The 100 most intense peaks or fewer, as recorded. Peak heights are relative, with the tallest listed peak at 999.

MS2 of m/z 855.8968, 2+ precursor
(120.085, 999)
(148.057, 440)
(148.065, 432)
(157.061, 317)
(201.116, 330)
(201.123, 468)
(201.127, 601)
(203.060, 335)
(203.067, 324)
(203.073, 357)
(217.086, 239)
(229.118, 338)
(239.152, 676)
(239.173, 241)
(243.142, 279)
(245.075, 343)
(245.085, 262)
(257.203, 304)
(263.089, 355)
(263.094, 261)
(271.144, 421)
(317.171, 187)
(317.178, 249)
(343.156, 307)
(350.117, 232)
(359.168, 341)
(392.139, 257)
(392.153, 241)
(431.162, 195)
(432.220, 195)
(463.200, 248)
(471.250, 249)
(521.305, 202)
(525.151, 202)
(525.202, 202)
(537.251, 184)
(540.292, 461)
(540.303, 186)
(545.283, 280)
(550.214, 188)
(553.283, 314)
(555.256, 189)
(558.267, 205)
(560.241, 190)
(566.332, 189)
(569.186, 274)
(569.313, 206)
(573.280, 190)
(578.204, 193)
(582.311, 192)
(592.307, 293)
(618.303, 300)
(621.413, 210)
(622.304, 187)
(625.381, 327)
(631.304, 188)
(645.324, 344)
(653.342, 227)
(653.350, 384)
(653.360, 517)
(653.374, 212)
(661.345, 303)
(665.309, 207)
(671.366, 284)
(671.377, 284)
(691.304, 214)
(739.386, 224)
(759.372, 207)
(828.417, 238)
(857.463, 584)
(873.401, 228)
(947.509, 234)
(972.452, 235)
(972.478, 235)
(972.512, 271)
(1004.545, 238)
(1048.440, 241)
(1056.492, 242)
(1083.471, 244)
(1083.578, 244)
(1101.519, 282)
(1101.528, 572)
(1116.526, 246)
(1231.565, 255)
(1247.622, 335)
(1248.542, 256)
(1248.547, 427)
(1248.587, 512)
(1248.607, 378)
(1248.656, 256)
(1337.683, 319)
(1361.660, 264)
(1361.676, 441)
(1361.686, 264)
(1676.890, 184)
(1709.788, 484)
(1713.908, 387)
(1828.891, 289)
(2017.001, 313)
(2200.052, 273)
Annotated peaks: 263.089 y2, 350.117 y3, 463.200 y4, 229.118 b2, 343.156 b3, 471.250 b4, 671.377 b6, 972.478 b8, 1101.519 b9, 1248.587 b10, 1361.676 b11, 245.075 y2-H2O, 653.360 b6-H2O, 1231.565 b10-NH3, 201.123 a2
Proposed peptide: DLNKSIWDEFISDE (prob. 0.99)
Matched intensity: 17% | Backbone bonds with an ion: 9 of 13 | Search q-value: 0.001 | Source protein: Claudin domain-containing protein 1 (CLDND1, Q9NY35) | Taxon: Homo sapiens | Neutral mass: 1709.779 Da | Order taken from the database: D1-L2, S5-I6, W7-D8, D13-E14

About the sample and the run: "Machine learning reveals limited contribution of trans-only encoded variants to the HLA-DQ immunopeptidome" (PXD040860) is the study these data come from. Taxonomy: Homo sapiens. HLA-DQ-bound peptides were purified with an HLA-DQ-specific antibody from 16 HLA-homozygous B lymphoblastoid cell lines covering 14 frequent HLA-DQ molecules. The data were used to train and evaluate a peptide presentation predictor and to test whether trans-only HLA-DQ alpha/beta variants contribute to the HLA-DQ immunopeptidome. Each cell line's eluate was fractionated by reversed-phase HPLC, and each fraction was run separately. Protease digestion: not performed. Acquisition was done on TripleTOF 5600.